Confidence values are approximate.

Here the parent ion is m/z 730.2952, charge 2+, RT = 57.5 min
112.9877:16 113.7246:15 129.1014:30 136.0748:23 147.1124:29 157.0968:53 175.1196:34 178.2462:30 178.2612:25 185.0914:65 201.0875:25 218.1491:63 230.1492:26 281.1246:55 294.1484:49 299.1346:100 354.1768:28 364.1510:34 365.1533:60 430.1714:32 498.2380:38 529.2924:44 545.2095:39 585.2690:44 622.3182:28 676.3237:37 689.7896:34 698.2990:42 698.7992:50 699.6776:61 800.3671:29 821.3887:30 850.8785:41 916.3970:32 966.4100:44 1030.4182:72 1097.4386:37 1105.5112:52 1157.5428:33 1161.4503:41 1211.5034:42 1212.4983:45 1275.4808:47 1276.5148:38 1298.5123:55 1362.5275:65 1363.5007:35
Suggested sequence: PSNMDDNTSGFM(ox)K
P(correct): 99%
Molecular formula: C58H90N16O24S2; Cleavages seen: 10 of 12; Precursor neutral mass: 1458.576 Da; Cleavage: one end was not made by the enzyme; Residues the ladder does not order: N7-T8, G10-F11
Peak labels: y1-H2O = 129.10; y1 = 147.11; a2 = 157.10; b2 = 185.09; y2-CH4SO = 230.15; b3-H2O = 281.12; y2 = 294.15; b3 = 299.13; b4 = 430.17; y4 = 498.24; b5 = 545.21; y5 = 585.27; y6-CH4SO = 622.32; prec-CH4SO++ = 698.30; prec-CH4SO++ M+1 = 698.80; y7 = 800.37; y9-CH4SO = 966.41; y9 = 1030.42; y10 = 1161.45; y11-CH4SO = 1211.50; y11-CH4SO M+1 = 1212.50; y11 = 1275.48; y12 = 1362.53

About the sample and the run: The digestion used trypsin. The fragmentation method was HCD.